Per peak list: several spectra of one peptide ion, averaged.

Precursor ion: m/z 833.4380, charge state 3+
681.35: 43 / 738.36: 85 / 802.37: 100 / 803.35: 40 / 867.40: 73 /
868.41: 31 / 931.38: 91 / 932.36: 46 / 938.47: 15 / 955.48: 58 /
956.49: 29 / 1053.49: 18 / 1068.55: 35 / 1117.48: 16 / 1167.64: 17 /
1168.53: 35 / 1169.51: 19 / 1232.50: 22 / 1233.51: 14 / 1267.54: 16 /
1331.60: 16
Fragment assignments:
802.37 y7+
803.35 y7+ M+1
931.38 y8+
932.36 y8+ M+1
938.47 b9-NH3+
955.48 b9+
956.49 b9+ M+1
1068.55 b10+
1117.48 y10+
1167.64 b11+
1232.50 y11+
1233.51 y11+ M+1
1331.60 y12+
Candidates:
1) VLNMVEGVLLVVDSVEGPM[Oxidation]PQTR (90%)
Calculated monoisotopic mass: 2497.2920 Da
Backbone bonds with an ion: 7 of 22
Order taken from the database: V1-L9, S14-V15, G17-R23

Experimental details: Sample: Zea mays. The peptide ions were fragmented by HCD. Low-resolution MS/MS; allow 0.5 m/z on fragment masses.